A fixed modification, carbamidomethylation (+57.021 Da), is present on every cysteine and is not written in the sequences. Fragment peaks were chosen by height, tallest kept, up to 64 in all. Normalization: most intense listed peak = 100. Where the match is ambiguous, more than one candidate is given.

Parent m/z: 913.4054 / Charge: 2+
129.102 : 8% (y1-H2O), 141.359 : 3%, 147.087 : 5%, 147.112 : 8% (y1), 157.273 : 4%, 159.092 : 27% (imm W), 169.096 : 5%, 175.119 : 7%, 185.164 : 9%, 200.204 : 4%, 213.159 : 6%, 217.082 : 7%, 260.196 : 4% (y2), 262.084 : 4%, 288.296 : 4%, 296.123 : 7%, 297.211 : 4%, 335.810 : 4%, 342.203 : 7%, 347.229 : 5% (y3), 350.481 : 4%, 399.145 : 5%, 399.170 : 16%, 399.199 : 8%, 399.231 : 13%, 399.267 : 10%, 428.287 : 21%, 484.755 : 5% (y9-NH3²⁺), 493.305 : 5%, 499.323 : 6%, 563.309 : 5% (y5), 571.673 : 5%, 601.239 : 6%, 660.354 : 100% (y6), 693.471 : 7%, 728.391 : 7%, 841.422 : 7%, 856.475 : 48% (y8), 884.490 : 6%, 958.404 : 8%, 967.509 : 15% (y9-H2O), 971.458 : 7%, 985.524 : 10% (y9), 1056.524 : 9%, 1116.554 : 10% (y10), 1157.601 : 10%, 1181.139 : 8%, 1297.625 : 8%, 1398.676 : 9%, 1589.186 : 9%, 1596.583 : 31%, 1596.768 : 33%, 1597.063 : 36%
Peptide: FDWNM[Oxidation]MEPVPSESIK (prob. 0.95)
Calculated monoisotopic mass: 1824.8063 Da
Precursor error: -5.5 ppm
Explained intensity: 40%
Backbone bonds with an ion: 8 of 14
Neutral mass: 1824.796 Da
Order taken from the database: F1-M5, P8-V9, S11-E12

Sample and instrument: Organism: Schistosoma mansoni. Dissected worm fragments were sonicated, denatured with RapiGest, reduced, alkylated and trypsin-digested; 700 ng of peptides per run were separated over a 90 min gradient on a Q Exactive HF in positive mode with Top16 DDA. Recorded for this sample: material: esophageal fragment of adult worm; time: adult, 45 days after mouse infection. Digestion enzyme: trypsin. The mass spectrometer used for acquisition was Q Exactive HF.